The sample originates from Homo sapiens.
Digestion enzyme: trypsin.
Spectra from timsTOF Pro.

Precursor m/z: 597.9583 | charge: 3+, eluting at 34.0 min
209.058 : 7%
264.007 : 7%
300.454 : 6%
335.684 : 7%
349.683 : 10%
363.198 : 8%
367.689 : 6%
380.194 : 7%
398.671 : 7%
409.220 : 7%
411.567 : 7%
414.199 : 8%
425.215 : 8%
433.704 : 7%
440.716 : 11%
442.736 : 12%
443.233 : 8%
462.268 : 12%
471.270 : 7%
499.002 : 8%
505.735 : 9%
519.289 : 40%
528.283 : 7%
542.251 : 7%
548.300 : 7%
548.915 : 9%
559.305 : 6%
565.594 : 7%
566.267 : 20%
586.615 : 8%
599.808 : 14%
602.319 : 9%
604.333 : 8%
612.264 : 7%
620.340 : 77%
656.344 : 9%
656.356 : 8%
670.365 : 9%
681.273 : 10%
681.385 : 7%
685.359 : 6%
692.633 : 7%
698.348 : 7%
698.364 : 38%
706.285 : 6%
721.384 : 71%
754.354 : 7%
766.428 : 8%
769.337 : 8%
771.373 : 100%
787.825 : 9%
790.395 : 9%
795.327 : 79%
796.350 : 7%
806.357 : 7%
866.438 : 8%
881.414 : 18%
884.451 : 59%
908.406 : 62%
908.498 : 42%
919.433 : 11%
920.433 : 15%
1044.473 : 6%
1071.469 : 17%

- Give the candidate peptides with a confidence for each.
  IHEDAN(+0.98)GGIYTTGVTSR (0.95)

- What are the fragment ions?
  363.198 -> y3 | 380.194 -> b3 | 462.268 -> y4 | 519.289 -> y5 | 566.267 -> b5 | 602.319 -> y6-H2O | 620.340 -> y6 | 681.273 -> b6 | 721.384 -> y7 | 771.373 -> y15++ | 795.327 -> b8 | 866.438 -> y8-H2O | 884.451 -> y8 | 908.406 -> b9 | 1071.469 -> b10